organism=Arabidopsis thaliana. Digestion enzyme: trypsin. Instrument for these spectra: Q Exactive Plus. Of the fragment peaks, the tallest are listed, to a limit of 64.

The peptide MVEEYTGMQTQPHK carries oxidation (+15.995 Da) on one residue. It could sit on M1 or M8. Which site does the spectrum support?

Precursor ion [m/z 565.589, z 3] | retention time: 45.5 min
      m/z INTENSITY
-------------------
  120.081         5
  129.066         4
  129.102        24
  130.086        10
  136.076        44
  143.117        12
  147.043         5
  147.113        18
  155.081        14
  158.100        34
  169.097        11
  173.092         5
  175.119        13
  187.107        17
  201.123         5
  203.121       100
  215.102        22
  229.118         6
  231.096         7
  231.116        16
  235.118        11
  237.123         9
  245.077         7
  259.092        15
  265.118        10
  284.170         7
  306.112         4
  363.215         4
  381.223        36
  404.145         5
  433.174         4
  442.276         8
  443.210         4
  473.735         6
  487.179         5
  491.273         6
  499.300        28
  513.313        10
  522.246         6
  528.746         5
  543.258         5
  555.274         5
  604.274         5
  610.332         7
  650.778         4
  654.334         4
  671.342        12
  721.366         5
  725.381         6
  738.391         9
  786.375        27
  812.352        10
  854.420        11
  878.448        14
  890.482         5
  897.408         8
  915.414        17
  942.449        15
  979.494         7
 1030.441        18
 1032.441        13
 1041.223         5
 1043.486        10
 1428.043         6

Take b2 at 231.116, y8 at 942.449 and y9 at 1043.486: this evidence fits M8 and not M1. M8 bears the modification, and the peptide is MVEEYTGM[+15.9949]QTQPHK.

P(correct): 99%
Peaks accounted for: 147.113 -> y1, 284.170 -> y2, 381.223 -> y3, 610.332 -> y5, 738.391 -> y6, 443.210 -> y7^2, 942.449 -> y8, 1043.486 -> y9, 522.246 -> y9^2, 231.116 -> b2, 129.102 -> y1-H2O, 130.086 -> y1-NH3, 363.215 -> y3-H2O, 491.273 -> y4-H2O, 721.366 -> y6-NH3, 878.448 -> y8-CH4SO, 979.494 -> y9-CH4SO, 203.121 -> a2, 306.112 -> internal TGM[+15.9949], 136.076 -> imm(Y)